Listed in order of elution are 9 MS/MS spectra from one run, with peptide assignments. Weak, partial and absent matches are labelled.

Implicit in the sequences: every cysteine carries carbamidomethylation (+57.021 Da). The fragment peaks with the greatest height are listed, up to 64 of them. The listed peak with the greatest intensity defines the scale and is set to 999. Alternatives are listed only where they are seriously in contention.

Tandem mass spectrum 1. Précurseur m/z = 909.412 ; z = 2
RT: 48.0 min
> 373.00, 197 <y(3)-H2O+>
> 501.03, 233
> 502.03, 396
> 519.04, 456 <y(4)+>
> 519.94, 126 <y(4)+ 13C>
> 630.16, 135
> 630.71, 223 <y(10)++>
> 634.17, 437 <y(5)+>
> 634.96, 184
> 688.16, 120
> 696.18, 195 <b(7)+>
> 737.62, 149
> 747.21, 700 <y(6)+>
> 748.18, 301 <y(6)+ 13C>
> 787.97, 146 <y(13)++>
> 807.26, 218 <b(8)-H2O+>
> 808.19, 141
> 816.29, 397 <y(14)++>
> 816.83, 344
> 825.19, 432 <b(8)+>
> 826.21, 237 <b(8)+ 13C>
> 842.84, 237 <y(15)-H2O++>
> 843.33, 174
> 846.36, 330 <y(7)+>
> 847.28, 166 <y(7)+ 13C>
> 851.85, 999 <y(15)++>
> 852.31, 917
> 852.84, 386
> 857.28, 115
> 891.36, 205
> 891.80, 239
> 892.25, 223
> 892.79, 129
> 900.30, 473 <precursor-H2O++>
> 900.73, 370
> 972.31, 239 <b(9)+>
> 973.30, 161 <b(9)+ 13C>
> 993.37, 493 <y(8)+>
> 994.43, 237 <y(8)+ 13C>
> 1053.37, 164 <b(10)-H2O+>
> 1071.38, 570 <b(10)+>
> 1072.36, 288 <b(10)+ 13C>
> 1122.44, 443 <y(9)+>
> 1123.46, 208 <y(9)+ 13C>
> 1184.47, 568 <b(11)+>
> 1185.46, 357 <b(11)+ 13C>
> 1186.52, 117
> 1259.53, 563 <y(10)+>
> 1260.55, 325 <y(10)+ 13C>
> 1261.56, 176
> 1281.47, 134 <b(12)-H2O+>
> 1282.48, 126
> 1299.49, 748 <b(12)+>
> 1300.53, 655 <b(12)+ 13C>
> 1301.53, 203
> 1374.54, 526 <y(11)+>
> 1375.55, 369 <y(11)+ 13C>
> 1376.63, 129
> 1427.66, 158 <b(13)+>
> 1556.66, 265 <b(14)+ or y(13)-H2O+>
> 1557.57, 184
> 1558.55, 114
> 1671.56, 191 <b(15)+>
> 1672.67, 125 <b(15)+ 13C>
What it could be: {"N[Deamidated]AGTVDHEFVLDQEDK": "98%"}
PTMs: deamidation on N1
Bond coverage: 13 of 15

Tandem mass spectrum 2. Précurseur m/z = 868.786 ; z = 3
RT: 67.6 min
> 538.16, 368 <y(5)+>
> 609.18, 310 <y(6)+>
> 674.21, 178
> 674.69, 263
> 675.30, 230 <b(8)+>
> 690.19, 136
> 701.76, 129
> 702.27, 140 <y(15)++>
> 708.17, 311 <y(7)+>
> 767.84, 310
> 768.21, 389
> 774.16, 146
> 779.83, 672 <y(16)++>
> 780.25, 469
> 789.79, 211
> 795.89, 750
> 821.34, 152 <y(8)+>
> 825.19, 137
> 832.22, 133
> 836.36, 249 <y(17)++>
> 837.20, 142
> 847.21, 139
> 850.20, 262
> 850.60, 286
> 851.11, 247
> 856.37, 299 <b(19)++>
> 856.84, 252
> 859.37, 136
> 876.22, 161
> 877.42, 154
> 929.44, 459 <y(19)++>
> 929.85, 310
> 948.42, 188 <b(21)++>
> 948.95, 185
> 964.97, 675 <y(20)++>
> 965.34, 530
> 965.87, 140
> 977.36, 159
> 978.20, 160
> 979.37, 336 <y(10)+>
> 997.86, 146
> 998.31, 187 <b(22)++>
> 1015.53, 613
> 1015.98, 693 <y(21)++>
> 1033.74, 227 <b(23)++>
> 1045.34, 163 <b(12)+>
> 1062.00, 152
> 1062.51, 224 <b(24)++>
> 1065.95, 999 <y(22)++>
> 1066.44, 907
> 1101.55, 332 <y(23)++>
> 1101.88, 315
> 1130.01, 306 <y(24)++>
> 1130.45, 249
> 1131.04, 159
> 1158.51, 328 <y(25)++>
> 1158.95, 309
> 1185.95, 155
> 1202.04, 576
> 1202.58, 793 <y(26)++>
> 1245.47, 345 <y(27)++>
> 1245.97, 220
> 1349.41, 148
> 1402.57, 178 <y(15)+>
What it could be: {"ISSGGATTADAIRPVGGLSAIVAGSCSK with an M+1 precursor": "99%"}
PTMs: only the fixed ones
Bond coverage: 19 of 27

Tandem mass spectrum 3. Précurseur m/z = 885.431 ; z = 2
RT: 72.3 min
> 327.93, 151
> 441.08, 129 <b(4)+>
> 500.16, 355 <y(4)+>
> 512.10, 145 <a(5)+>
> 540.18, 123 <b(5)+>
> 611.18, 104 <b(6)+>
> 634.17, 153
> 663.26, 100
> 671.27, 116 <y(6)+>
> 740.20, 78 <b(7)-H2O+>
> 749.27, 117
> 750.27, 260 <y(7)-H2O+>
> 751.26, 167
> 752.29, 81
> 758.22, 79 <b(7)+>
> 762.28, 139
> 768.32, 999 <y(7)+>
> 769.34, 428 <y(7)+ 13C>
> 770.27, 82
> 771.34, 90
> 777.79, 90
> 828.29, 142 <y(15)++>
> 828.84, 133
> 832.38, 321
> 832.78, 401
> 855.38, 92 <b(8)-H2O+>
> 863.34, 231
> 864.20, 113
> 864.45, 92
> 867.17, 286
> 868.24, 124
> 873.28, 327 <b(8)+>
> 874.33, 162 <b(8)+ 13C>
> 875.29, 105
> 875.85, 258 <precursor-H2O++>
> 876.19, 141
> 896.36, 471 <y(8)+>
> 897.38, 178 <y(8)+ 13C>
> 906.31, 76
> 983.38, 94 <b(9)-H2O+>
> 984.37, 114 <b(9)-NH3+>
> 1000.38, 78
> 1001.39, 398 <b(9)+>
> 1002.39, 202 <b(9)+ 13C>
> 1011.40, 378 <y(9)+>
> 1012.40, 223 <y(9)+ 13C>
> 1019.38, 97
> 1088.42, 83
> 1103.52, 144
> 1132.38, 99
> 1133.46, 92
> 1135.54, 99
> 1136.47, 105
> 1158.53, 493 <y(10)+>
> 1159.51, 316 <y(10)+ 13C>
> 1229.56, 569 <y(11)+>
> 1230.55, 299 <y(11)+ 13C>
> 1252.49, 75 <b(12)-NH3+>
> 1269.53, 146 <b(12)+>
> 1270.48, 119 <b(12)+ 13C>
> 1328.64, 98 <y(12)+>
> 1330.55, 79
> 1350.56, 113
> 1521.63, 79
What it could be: {"LPDDVAFDQPGNPLDR with an M+1 precursor": "99%"}
PTMs: none
Bond coverage: 9 of 15

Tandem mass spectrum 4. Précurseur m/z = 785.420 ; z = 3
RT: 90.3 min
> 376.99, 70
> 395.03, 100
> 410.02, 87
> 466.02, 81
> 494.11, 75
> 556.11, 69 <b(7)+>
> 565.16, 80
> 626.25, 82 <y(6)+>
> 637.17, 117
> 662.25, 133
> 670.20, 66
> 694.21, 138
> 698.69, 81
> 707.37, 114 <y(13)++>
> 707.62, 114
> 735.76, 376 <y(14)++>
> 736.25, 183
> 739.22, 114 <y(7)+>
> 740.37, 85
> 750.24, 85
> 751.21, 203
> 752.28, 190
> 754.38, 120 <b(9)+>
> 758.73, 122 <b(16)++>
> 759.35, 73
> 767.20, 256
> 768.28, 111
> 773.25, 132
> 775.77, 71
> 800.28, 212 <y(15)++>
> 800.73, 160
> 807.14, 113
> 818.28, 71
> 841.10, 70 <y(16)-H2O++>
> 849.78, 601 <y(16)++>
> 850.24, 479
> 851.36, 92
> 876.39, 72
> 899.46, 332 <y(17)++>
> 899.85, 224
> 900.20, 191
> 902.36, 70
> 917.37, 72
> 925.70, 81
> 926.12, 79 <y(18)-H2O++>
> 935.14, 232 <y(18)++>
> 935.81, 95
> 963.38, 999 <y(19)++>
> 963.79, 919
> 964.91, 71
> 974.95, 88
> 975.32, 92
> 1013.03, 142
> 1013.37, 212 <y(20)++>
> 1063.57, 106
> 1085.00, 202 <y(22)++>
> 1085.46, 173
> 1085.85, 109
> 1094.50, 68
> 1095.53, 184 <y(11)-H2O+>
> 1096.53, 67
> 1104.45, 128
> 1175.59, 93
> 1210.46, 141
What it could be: {"LAGSVGAVVEGWNGFAVLHTAAAR with an M+1 precursor": "90%"}
PTMs: none
Bond coverage: 12 of 23

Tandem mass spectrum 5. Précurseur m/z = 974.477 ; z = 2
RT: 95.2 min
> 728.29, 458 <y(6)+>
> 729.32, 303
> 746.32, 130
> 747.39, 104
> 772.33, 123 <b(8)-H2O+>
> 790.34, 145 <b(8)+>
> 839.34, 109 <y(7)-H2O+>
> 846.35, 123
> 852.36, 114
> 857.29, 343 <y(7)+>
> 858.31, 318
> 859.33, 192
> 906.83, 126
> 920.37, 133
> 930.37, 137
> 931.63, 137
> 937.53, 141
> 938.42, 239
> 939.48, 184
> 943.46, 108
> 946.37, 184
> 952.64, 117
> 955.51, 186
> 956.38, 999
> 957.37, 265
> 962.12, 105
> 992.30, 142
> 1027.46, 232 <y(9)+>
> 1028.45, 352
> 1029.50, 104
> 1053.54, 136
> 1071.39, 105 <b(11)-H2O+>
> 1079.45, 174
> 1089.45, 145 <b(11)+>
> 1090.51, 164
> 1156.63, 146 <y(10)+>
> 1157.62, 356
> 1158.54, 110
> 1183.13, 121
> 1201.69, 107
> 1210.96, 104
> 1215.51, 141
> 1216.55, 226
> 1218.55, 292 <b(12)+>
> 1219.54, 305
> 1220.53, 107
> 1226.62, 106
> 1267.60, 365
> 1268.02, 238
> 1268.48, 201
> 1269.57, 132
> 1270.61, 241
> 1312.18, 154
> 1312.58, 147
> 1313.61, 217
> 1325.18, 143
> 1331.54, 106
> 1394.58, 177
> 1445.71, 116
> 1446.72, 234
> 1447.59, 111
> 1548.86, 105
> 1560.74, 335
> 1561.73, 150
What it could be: {"AGFTGGWLEGIEPEEVVR with an M+2 precursor": "70%"}

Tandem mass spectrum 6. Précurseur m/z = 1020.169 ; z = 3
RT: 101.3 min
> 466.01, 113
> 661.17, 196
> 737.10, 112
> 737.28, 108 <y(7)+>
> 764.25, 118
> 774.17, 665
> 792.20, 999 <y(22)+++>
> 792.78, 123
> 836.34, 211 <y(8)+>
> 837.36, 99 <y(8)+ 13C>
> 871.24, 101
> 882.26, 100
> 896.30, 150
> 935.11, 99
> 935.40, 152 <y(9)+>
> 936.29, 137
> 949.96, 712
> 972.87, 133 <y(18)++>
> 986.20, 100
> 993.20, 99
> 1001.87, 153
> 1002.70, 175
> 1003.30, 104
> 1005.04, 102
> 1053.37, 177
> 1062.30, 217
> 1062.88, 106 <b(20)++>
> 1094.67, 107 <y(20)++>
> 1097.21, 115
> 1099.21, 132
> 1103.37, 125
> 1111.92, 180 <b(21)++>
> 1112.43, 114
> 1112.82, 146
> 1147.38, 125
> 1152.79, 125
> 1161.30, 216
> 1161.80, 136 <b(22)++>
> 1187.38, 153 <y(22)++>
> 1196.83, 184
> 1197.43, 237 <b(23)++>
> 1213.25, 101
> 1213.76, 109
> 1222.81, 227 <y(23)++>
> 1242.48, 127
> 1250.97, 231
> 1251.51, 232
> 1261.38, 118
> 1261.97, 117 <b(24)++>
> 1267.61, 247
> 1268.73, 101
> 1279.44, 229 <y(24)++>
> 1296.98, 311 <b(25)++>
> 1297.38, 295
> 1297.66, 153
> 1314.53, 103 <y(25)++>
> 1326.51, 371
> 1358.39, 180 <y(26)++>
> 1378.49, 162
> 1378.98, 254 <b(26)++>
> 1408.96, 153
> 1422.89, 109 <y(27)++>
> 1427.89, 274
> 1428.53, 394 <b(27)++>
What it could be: {"TLESAIANAENN[Deamidated]HDLDVDSLVVAEAYVGK": "40%", "TLESAIANAEN[Deamidated]NHDLDVDSLVVAEAYVGK": "35%"}
The site of the modification is ambiguous.

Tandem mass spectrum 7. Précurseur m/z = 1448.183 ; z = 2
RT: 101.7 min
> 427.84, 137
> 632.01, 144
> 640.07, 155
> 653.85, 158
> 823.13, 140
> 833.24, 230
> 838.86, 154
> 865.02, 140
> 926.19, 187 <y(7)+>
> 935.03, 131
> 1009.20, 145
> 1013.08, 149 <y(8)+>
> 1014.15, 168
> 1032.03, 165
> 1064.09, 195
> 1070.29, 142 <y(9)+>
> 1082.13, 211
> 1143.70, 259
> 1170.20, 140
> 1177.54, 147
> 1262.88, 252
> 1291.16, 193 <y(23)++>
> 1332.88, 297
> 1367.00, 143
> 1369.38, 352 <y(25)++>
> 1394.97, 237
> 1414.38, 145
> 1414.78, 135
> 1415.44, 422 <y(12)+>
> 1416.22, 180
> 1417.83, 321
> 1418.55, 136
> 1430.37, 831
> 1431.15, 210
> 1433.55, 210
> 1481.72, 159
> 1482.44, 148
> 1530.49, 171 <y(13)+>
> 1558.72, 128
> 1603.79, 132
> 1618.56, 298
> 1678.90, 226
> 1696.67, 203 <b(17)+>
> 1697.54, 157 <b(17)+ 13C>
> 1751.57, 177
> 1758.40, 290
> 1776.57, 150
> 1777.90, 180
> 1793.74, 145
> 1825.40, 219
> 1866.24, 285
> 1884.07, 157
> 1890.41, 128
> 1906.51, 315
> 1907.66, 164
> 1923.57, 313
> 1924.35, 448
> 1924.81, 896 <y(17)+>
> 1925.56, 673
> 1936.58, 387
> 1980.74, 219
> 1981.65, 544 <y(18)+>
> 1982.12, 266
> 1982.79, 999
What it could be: {"SAGVFFAAYGPPISDSEQ[Deamidated]GSSTIYTWR": "60%", "SAGVFFAAYGPPISDSEQGSSTIYTWR with an M+1 precursor": "5%"}
Deamidation and a 13C precursor both add about 1 Da.

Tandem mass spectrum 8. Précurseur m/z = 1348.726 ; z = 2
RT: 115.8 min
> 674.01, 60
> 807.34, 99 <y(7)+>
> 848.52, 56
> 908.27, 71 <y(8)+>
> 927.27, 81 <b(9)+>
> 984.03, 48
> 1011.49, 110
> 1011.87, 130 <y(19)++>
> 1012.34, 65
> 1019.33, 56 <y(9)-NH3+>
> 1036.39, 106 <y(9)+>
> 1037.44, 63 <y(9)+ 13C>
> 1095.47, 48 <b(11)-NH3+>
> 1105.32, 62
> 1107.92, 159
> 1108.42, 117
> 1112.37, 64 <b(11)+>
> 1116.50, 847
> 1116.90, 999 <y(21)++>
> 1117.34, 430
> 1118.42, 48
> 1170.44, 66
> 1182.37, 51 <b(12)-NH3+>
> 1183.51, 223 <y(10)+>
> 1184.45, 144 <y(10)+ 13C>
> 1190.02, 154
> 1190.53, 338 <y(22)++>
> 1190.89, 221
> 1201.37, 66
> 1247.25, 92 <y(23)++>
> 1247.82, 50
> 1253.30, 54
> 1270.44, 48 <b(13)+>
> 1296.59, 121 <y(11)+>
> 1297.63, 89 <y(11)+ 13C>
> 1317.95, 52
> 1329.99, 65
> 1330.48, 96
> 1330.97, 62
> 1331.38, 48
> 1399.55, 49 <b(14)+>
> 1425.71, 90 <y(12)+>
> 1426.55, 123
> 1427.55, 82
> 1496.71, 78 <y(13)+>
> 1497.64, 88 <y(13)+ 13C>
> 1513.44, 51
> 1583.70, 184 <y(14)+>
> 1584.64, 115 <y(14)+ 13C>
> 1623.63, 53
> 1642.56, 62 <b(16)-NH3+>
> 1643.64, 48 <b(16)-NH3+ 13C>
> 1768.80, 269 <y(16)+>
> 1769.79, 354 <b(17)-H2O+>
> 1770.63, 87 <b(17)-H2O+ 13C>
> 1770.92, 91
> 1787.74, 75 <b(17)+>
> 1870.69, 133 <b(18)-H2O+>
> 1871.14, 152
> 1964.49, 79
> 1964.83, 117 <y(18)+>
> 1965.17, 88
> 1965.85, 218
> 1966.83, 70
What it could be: {"TTNFPIGPVGQSAELFQTSSLLLFK with an M+1 precursor": "99%"}
PTMs: none
Bond coverage: 14 of 24

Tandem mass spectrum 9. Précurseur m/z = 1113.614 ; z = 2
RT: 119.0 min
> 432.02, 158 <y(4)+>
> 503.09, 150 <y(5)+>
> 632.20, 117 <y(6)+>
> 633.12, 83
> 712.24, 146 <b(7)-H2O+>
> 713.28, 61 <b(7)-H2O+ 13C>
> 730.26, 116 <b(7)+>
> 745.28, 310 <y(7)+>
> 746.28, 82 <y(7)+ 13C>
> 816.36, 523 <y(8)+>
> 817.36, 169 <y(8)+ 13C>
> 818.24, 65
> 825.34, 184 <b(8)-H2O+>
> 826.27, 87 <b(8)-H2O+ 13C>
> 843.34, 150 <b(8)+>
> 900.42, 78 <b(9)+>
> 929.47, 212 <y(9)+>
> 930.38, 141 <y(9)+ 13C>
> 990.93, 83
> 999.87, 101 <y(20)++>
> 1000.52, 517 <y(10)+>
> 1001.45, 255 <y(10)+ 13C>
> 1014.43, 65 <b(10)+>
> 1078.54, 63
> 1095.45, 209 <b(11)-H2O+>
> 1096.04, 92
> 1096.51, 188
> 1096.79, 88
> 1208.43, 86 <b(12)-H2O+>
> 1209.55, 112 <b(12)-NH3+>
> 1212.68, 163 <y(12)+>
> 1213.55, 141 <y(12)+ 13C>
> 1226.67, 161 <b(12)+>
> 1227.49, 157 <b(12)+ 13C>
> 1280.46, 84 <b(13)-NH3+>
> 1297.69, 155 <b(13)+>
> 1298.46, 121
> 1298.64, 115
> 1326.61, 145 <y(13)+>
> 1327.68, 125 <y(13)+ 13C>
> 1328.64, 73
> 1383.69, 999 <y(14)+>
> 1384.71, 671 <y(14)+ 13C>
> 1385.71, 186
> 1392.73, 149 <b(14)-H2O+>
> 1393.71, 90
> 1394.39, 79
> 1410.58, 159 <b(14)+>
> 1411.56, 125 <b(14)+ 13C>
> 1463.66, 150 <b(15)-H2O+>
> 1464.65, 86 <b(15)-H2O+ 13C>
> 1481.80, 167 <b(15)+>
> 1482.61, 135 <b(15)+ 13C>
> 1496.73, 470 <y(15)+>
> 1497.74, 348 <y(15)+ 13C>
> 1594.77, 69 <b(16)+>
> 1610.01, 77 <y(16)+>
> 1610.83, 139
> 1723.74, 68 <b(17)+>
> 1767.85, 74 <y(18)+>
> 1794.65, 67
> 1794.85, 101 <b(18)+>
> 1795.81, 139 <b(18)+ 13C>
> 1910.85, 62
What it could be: {"IDTEGTLLGNVIALALEAN[Deamidated]GIK": "90%"}
PTMs: deamidation on N19
Bond coverage: 14 of 21

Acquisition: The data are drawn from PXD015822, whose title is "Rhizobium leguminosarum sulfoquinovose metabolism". The specimen is from Rhizobium cf. leguminosarum. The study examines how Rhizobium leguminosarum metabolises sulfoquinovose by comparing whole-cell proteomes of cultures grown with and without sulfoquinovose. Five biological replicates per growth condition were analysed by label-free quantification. Sample conditions: material: whole cell lysate; treatment: sulfoquinovose. Digestion was done with trypsin. Measured on LTQ Orbitrap Elite (CID). Fragment m/z values are accurate only to about 0.5.